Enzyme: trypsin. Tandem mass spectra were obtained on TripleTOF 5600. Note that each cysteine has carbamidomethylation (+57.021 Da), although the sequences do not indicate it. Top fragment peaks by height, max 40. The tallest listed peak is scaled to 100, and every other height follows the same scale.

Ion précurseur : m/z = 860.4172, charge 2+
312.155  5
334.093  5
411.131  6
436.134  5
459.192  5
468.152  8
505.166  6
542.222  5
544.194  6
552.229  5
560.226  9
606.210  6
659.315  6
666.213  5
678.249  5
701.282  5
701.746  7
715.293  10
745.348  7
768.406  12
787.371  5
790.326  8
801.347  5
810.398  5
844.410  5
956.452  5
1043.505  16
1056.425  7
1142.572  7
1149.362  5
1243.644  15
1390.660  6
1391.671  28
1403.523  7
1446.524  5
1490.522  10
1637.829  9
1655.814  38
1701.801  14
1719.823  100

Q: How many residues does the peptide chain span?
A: The peptide has 14 residues.

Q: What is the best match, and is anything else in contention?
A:
1. ETVM[+15.9949]TVSLKYM[+15.9949]EEK [0.99]

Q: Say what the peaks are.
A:
* 312.155 = b3-H2O
* 459.192 = b4-H2O
* 552.229 = y4
* 659.315 = b6-H2O
* 715.293 = y5
* 787.371 = b13++
* 1043.505 = y8
* 1142.572 = y9
* 1243.644 = y10
* 1390.660 = y11
* 1719.823 = precursor

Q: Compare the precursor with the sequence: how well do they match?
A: That is an error of +5.3 ppm, since the calculated m/z is 860.4126.